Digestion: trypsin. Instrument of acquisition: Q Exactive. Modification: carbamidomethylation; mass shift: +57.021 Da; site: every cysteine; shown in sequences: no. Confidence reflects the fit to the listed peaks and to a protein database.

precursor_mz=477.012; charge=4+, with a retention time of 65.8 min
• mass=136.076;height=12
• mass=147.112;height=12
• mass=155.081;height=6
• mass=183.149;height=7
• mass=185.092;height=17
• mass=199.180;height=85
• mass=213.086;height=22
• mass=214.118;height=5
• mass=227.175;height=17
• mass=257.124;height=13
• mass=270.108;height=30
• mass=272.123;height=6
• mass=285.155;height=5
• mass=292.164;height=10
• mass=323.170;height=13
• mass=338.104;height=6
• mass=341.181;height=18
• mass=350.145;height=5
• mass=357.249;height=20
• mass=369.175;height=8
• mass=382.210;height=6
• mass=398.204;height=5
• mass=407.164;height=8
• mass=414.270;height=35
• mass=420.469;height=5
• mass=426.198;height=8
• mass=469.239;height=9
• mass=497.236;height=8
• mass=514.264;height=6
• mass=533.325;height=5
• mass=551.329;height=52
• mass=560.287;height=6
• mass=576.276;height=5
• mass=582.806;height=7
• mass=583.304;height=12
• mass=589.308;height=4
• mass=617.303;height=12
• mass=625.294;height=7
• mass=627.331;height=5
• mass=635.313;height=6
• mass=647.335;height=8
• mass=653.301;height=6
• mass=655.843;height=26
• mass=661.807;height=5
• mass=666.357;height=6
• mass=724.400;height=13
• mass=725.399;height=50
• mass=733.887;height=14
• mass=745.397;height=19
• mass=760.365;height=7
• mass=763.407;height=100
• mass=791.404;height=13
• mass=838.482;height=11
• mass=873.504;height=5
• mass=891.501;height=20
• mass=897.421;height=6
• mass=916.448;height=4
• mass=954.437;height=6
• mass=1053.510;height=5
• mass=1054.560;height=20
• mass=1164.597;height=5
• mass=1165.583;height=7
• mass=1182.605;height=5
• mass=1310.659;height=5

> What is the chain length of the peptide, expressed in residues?
Residue count: 18.

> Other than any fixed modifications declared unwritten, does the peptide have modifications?
No, none to report.

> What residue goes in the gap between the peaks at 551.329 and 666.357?
The spacing of 115.028 matches aspartate (D), whose residue mass is 115.027.

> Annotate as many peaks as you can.
147.112  y1
357.249  y3
414.270  y4
551.329  y5
666.357  y6
763.407  y7
382.210  y7^2
891.501  y8
1054.560  y9
627.331  y11^2
655.843  y12^2
733.887  y14^2
791.404  y15^2
560.287  y16^3
420.469  y16^4
227.175  b2
745.397  y7-H2O
1165.583  y10-NH3
582.806  y10-H2O^2
583.304  y10-NH3^2
647.335  y12-NH3^2
199.180  a2
155.081  internal GP
185.092  internal PD-CO
213.086  internal PD
214.118  internal GVG
257.124  internal GAQ
270.108  internal PDG
272.123  internal DGV
285.155  internal GVGA
292.164  internal YK
341.181  internal KPD
350.145  internal PDH
369.175  internal PDGV
407.164  internal PDHG
426.198  internal PDGVG
497.236  internal PDGVGA
617.303  internal PDHGPL
136.076  immonium Y

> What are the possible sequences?
  LIPDGVGAQYKPDHGPLK (99%)